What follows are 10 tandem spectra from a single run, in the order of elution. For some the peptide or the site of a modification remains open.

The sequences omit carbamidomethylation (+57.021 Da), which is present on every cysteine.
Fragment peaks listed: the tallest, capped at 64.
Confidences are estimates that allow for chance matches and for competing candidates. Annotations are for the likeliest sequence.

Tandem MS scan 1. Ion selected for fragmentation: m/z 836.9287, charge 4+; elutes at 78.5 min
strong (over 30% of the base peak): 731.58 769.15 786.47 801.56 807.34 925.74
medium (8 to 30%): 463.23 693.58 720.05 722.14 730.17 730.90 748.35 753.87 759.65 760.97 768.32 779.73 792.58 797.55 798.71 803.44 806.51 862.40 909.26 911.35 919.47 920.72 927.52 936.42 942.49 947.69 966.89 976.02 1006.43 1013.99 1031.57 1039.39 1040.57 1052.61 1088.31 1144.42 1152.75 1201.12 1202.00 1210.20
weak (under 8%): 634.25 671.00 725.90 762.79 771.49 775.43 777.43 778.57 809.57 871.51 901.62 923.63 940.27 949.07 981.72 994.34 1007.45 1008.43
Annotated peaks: -
Matches: unidentified

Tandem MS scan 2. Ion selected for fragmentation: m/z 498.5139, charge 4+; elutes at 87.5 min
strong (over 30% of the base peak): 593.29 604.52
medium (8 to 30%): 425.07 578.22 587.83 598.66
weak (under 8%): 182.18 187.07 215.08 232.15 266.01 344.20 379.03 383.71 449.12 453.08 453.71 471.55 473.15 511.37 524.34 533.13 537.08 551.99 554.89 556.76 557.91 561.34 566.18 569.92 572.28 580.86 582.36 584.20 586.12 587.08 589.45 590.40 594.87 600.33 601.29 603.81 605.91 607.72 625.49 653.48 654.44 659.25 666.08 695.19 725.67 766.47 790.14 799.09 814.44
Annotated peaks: 215.08: b2, 425.07: y3-H2O, 524.34: y4-H2O, 589.45: y10 2+, 593.29: y16 3+
Matches:
#1 DVASRGIDVKGITHVFNY: 75%

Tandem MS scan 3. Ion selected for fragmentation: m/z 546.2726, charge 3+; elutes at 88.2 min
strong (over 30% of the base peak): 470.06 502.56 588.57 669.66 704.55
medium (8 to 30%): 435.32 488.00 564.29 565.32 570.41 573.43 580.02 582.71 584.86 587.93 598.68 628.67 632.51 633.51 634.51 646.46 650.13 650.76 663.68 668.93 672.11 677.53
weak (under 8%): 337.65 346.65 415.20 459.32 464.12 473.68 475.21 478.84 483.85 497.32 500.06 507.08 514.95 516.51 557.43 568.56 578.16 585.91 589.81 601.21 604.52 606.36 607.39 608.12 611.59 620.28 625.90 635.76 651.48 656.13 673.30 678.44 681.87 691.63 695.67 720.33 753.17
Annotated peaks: 435.32: y3, 470.06: y12 3+, 564.29: y4, 598.68: y10 2+, 677.53: y5, 678.44: y5 M+1, 704.55: y12 2+
Matches:
#1 DNPDGTKTMIEFRI: 85%
Explained intensity: 28%
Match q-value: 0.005

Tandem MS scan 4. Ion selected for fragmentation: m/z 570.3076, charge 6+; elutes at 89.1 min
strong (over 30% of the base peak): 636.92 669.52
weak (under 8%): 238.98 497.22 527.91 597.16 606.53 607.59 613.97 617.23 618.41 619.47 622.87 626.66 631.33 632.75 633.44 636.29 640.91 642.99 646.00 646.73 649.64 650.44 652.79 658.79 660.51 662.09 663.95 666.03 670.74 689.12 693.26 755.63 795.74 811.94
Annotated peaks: 636.92: y16-H2O 3+, 669.52: y11 2+
Matches:
#1 DTRAEGGIKAIESYLEKFAKRHKEHIAVYG: 60%

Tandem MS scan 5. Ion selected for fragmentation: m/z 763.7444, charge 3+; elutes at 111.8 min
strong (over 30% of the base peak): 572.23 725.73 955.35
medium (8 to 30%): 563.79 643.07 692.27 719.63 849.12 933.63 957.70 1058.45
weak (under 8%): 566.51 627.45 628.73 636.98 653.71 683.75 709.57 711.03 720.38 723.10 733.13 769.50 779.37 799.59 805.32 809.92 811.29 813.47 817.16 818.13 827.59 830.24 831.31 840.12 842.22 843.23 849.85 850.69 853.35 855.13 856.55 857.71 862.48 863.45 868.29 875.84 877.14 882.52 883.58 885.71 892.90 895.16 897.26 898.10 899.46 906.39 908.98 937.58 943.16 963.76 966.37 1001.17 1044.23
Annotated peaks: 563.79: y10 2+, 572.23: y15 3+, 643.07: y17 3+, 692.27: y12 2+, 719.63: y19-H2O 3+, 725.73: y19 3+, 906.39: b8, 1058.45: b19 2+
Matches:
#1 DTFPDSSREELILSALRALR: 90%
Explained intensity: 39%
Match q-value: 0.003

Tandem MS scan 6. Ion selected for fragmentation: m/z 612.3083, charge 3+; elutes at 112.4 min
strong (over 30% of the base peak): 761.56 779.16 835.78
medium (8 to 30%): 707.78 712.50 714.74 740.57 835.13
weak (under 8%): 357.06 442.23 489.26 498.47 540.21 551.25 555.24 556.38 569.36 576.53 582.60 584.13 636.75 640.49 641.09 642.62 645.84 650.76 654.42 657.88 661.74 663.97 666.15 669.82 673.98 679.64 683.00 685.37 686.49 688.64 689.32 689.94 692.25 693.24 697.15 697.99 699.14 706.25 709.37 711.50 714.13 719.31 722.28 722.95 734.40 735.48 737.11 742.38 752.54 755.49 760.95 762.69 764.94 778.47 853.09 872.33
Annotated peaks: 442.23: b4, 714.74: b11 2+, 734.40: y5, 779.16: b12 2+, 835.78: b13 2+
Matches:
#1 DLGRQVFERYYELF: 70%

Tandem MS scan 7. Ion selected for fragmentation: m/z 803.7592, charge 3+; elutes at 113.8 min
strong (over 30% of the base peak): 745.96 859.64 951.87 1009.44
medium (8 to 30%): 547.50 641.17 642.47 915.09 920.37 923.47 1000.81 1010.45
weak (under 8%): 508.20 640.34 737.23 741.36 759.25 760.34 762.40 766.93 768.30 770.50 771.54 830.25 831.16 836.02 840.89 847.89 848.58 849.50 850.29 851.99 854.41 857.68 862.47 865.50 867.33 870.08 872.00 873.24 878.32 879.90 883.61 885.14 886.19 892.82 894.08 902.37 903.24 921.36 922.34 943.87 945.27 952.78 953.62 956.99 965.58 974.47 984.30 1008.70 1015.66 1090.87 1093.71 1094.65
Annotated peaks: 508.20: b5, 547.50: y9 2+, 642.47: y5, 770.50: y6, 883.61: y7, 920.37: b9, 921.36: b9 M+1, 923.47: y15 2+, 951.87: y16 2+, 1009.44: y17 2+, 1093.71: y9, 1094.65: y9 M+1
Matches:
#1 DGGYDGQNIPIWPLLQPERKL: 98%
Explained intensity: 29%
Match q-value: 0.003

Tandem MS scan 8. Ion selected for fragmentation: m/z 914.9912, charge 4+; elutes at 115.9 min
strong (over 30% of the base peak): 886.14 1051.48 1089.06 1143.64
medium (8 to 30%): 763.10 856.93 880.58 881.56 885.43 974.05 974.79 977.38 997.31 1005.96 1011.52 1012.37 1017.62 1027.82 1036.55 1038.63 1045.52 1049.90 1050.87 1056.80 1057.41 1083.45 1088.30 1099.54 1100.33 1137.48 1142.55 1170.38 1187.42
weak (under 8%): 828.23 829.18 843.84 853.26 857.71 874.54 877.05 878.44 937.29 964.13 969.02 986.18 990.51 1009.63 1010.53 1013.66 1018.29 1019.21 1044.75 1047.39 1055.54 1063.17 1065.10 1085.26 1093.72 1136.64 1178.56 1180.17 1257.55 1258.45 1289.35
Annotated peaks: -
Matches: unassigned

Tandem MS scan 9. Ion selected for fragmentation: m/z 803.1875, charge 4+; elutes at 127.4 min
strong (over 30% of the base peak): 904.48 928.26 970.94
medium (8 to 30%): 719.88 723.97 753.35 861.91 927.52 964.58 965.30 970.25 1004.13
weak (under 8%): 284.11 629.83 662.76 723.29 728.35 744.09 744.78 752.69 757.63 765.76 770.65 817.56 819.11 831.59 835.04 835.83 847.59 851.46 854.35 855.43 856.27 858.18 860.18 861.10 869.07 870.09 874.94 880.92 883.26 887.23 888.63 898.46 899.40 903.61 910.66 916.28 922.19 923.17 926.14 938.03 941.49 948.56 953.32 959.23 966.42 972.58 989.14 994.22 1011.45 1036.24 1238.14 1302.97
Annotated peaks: 284.11: b3-H2O, 719.88: y19 3+, 858.18: y15 2+, 888.63: y8, 927.52: y25 3+, 941.49: b9, 964.58: y26-H2O 3+ or y26-NH3 3+, 970.25: y26 3+
Matches:
#1 DSVQAQQIALGLRDEVLDLEKAGIKVIQC: 98%
Explained intensity: 16%
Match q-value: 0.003

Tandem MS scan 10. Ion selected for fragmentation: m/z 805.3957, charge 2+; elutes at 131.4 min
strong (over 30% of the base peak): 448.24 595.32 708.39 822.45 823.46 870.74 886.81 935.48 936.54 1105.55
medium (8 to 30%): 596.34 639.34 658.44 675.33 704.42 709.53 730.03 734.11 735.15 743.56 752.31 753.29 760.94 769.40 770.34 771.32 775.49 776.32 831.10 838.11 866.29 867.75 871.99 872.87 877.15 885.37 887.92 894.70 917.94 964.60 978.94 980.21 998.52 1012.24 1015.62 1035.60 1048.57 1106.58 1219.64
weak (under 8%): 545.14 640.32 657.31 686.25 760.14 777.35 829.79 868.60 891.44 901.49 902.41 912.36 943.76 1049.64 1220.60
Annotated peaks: -
Matches: no peptide assigned

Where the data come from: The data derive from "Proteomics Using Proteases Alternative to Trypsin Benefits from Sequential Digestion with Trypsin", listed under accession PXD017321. Source organism: Schizosaccharomyces pombe OY26. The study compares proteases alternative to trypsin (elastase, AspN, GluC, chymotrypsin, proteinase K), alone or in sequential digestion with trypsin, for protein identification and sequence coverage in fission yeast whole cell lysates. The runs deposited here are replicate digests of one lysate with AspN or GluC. Sample conditions: strain: oy26; material: whole cell lysate; extract: in-gel digest with AspN. Protein digestion was performed with Asp-N. The instrument in this experiment was LTQ Orbitrap Elite; ions were fragmented by CID. Low-resolution MS/MS; allow 0.5 m/z on fragment masses.